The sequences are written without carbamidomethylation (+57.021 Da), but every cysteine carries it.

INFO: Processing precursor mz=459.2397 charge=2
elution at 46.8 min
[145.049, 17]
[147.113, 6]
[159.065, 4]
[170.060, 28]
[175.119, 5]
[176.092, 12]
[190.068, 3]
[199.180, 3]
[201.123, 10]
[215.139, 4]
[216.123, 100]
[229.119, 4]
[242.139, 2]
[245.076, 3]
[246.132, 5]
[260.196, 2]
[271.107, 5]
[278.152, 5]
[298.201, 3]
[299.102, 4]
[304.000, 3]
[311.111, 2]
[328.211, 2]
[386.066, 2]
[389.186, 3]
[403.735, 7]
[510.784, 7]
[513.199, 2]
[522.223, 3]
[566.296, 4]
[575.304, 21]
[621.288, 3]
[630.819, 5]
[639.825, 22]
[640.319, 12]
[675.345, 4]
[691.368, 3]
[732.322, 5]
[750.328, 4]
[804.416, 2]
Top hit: LEWEVNK [good]
Explained intensity: 4%; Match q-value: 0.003; Protein match: HFE (HFE, Q5EEZ1); Organism: Bos taurus; Order not shown by the fragments: L1-E2, W3-N6
Fragment annotation: 147.113 [y_1], 215.139 [a_2], 675.345 [y_5]

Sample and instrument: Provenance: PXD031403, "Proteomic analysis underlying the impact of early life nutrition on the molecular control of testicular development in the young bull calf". Source species: Bos taurus. The sample: material: testes parenchyma. Proteolysis: trypsin. The fragmentation method was HCD, and the measurements were made on Q Exactive.